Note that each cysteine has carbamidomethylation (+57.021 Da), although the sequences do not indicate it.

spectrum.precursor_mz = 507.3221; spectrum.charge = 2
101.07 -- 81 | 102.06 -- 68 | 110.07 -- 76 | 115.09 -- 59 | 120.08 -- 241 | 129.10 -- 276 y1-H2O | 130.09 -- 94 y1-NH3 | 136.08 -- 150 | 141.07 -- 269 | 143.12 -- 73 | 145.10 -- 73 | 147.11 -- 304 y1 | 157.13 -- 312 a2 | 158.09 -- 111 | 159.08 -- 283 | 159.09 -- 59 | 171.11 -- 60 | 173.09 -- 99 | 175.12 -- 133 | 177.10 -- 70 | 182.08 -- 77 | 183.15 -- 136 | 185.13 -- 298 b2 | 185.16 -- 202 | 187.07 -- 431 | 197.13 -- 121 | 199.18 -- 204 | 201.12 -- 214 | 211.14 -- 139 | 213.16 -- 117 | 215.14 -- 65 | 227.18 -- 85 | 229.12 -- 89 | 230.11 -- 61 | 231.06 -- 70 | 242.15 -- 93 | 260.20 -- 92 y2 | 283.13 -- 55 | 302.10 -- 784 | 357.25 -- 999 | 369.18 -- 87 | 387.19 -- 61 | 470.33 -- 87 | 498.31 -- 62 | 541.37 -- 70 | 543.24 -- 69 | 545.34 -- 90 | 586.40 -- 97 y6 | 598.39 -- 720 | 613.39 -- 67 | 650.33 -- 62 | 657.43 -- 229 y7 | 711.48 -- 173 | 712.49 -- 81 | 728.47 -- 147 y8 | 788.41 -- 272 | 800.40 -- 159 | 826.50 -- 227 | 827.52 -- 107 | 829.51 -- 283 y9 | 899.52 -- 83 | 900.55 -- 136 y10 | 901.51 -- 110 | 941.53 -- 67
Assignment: LATAAALAALK
Conf.: 65%
Alternative assignments: LATAAAIAALK, probability 30%
Measured neutral mass: 1012.630 Da

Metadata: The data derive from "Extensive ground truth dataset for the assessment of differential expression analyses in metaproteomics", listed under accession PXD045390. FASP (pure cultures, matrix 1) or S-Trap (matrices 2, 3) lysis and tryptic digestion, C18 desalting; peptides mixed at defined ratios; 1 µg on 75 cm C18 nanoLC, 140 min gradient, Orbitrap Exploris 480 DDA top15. Digestion: trypsin. Run on Orbitrap Exploris 480, fragmented with HCD.